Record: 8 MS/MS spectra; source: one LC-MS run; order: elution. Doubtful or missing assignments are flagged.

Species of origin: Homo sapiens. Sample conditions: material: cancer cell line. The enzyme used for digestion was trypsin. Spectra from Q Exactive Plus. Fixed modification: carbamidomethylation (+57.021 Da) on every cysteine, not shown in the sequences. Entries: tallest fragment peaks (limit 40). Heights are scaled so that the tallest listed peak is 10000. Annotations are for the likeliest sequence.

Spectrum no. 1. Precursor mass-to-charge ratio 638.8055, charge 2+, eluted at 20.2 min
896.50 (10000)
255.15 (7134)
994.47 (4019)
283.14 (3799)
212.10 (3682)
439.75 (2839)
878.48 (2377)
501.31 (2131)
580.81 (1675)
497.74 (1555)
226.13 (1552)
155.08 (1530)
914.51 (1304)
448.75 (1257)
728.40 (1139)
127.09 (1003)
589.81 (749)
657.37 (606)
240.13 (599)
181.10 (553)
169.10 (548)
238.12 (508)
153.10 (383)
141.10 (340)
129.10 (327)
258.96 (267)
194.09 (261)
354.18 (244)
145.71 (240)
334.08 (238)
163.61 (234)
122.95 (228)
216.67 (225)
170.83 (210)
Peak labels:
y4+: 501.31
y9+: 994.47
y9++: 497.74
b2+ +GP: 155.08
b3+ +G: 212.10
b4+ +A: 283.14
y1-H2O+: 129.10
y6-H3PO4+: 657.37
y7-H3PO4+: 728.40
y9-H3PO4+: 896.50
y9-H3PO4++: 448.75
b3-H2O+: 194.09
a2+: 127.09
a4+: 255.15
int. AP-CO: 141.10
int. AP: 169.10
int. APA: 240.13
Rank 1: GPGAPAASS(ph)PTRK 0.70 or GPGAPAAS(ph)SPTRK 0.30
Same sequence; the site is what is uncertain.

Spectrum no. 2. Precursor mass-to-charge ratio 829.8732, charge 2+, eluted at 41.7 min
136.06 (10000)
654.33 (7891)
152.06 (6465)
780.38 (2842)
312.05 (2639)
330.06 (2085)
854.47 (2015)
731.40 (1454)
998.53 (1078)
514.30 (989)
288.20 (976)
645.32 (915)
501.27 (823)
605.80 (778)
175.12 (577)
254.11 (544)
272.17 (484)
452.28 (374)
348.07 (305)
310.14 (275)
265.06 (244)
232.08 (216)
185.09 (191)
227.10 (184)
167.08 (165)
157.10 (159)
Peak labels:
y1+ +R: 175.12
y2+ +I: 288.20
y4+ +PE: 514.30
y8+: 854.47
y10+ +GS: 998.53
y12++ +PD: 605.80
y13++ +P: 654.33
b2+ +S(ph)P: 265.06
y13-H2O++: 645.32
b2-H3PO4+: 167.08
b3-H3PO4+: 254.11
int. PPD: 310.14
Rank 1: S(ph)PSPPDGSPAATPEIR 0.70 or SPS(ph)PPDGSPAATPEIR 0.25
Same sequence; the site is what is uncertain.

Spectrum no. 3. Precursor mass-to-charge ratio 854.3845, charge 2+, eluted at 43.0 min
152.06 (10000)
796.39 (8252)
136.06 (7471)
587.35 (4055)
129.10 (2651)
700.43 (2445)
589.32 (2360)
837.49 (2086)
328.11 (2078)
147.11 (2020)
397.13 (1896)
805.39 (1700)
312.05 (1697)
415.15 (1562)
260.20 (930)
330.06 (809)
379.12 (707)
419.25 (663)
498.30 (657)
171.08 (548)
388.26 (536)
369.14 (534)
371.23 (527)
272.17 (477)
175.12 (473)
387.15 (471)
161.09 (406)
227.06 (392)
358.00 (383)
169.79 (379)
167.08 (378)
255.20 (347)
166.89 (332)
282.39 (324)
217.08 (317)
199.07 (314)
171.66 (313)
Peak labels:
y1+ +K: 147.11
y2+ +L: 260.20
y3+ +Q: 388.26
y5+ +AQ: 587.35
y6+ +L: 700.43
y7+ +H: 837.49
y7++: 419.25
b2+ +(pyro)-QD: 227.06
b3+ +T: 328.11
b4+ +S: 415.15
y1-H2O+: 129.10
y3-NH3+: 371.23
y4-H2O+: 498.30
b4-H2O+: 397.13
a2+: 199.07
a4+: 387.15
precursor-H3PO4++: 805.39
Rank 1: (pyro)-QDTSSS(ph)TTHLAQQLK 0.35 or (pyro)-QDTS(ph)SSTTHLAQQLK 0.30 or (pyro)-QDTSS(ph)STTHLAQQLK 0.15 or (pyro)-QDTSSST(ph)THLAQQLK 0.15
Same sequence; the site is what is uncertain.

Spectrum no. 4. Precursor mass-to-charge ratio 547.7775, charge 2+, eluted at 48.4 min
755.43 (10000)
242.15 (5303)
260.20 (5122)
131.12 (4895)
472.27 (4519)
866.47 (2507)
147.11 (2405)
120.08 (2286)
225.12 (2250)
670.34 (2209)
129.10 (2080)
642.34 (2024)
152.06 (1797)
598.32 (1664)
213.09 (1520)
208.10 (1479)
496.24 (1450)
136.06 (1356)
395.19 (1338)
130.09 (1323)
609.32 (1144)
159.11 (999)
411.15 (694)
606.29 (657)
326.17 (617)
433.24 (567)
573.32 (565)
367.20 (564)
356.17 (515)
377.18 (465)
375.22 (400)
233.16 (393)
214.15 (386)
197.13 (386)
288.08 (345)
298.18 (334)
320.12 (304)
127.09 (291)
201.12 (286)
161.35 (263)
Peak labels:
y1+ +K: 147.11
y2+ +I: 260.20
y3+ +D: 375.22
y4+ +P: 472.27
y5+ +T: 573.32
b2+ +LQ: 242.15
y1-H2O+: 129.10
y1-NH3+: 130.09
y6-H3PO4+: 642.34
y7-H3PO4+: 755.43
b2-NH3+: 225.12
a2+: 214.15
int. PD: 213.09
int. PDI: 326.17
Rank 1: LQIS(ph)TPDIK 0.98

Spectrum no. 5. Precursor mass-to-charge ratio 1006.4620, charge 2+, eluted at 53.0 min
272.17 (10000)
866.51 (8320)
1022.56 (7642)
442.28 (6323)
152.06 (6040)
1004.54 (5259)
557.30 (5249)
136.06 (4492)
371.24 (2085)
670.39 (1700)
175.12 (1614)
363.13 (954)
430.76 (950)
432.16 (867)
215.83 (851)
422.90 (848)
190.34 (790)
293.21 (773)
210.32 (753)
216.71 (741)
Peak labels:
y1+ +R: 175.12
y2+ +P: 272.17
y3+ +V: 371.24
y4+ +A: 442.28
y5+ +D: 557.30
y8+ +PVL: 866.51
b4+: 363.13
y10-H3PO4+: 1022.56
b5-H2O+: 432.16
Rank 1: AGM(ox)SSNQSISS(ph)PVLDAVPR 0.85 or AGM(ox)SSNQSIS(ph)SPVLDAVPR 0.10
Same sequence; the site is what is uncertain.

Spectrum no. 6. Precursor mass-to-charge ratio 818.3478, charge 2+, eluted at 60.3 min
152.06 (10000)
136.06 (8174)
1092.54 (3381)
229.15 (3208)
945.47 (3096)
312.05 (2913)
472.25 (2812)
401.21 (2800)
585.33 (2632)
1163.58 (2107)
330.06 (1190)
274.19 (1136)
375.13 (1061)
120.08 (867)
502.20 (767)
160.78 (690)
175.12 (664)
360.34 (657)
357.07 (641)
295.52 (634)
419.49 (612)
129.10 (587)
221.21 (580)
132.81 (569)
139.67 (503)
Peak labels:
y1+ +R: 175.12
y3+ +PE: 401.21
y4+ +A: 472.25
y5+ +L: 585.33
y8+ +CSL: 945.47
y9+ +F: 1092.54
y10+ +A: 1163.58
b4-H3PO4+: 375.13
F immonium: 120.08
Rank 1: S(ph)M(ox)SAAFCSLLAPER 0.70 or SM(ox)S(ph)AAFCSLLAPER 0.25
Same sequence; the site is what is uncertain.

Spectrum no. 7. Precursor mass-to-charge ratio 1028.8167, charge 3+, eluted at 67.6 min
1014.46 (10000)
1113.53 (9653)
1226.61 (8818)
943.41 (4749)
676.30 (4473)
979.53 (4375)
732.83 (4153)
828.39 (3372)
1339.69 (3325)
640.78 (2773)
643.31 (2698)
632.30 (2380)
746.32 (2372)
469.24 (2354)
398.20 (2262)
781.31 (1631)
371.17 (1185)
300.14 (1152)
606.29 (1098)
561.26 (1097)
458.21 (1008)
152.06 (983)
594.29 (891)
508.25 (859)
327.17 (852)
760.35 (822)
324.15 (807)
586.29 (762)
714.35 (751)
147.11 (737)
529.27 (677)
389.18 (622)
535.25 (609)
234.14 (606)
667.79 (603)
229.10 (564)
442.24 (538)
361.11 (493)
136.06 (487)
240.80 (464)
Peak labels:
y1+ +K: 147.11
y2+ +S: 234.14
y4+ +HA: 442.24
y5+ +S: 529.27
y6+ +G: 586.29
y7+ +G: 643.31
y8+ +A: 714.35
y9+ +N: 828.39
y10+ +D: 943.41
y11+ +A: 1014.46
y12+ +V: 1113.53
y13+ +L: 1226.61
y14+ +I: 1339.69
int. PM: 229.10
int. PMA: 300.14
int. PPE: 324.15
int. PMAA: 371.17
int. PPEAAQ: 594.29
Rank 1: TTPPEAAQNGQS(ph)PMAALILVADNAGGSHASK 0.75 or TT(ph)PPEAAQNGQSPMAALILVADNAGGSHASK 0.10
Same sequence; the site is what is uncertain.

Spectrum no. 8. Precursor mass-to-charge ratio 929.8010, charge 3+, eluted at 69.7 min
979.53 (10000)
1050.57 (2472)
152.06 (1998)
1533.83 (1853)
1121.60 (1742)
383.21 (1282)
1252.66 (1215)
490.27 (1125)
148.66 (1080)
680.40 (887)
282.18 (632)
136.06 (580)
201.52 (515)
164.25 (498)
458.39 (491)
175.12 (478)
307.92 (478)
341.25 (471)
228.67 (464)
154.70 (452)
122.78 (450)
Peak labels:
y1+ +R: 175.12
y3+ +AH: 383.21
y9+: 979.53
y9++: 490.27
y10+ +A: 1050.57
y11+ +A: 1121.60
y12+ +M: 1252.66
y15+ +PAL: 1533.83
b7-H3PO4+: 680.40
int. PAL: 282.18
Rank 1: SLS(ph)PSLLGYQQPALMAAPLSLADAHR 0.60 or SLSPS(ph)LLGYQQPALMAAPLSLADAHR 0.15 or S(ph)LSPSLLGYQQPALMAAPLSLADAHR 0.10
Same sequence; the site is what is uncertain.